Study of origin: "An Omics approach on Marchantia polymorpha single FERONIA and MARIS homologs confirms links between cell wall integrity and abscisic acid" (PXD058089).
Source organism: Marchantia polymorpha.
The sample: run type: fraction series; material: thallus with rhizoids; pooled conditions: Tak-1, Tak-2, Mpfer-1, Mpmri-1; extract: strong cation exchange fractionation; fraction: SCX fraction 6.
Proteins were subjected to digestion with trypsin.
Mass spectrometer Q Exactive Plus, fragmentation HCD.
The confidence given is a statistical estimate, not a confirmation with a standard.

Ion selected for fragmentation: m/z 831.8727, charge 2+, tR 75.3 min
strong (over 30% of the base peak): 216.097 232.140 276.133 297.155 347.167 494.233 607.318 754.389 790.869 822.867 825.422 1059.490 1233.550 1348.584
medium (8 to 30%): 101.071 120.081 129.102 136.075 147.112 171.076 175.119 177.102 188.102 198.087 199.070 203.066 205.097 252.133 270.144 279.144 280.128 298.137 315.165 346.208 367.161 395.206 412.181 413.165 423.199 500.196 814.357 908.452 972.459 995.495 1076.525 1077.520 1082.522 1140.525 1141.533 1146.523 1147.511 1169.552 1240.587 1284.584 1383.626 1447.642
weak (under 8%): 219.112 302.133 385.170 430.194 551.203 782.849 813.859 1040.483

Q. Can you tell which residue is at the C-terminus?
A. R, that is, arginine.

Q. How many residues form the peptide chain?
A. A total of 15 residues.

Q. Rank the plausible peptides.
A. QSVDSSSM(+15.99)AFLFDGR
Probability correct: 0.99

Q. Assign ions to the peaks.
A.
101.07  a_1
120.08  Imm-F
175.12  y_1
188.10  a_2
198.09  b_2-H2O
199.07  b_2-NH3
203.07  internal DS
216.10  b_2
219.11  internal AF
232.14  y_2
297.16  b_3-H2O
298.14  b_3-NH3
302.13  internal SVD
315.17  b_3
347.17  y_3
412.18  b_4-H2O
413.17  b_4-NH3
430.19  b_4
494.23  y_4
500.20  b_5-NH3
607.32  y_5
754.39  y_6
822.87  precursor-H2O²⁺
825.42  y_7
972.46  y_8
995.50  y_9-CH4SO
1059.49  y_9
1082.52  y_10-CH4SO
1146.52  y_10
1169.55  y_11-CH4SO
1233.55  y_11
1284.58  y_12-CH4SO
1348.58  y_12
1447.64  y_13

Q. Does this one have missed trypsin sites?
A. Missed cleavages: none.

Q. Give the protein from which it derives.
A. Small ubiquitin-related modifier (AXG93_4324s1380, A0A176W1D5), residues 62 to 76.

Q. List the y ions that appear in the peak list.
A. y1, y2, y3, y4, y5, y6, y7, y8, y9, y10, y11, y12 and y13.

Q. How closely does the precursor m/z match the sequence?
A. The calculated value is m/z 831.8750, and the resulting error is -2.8 ppm.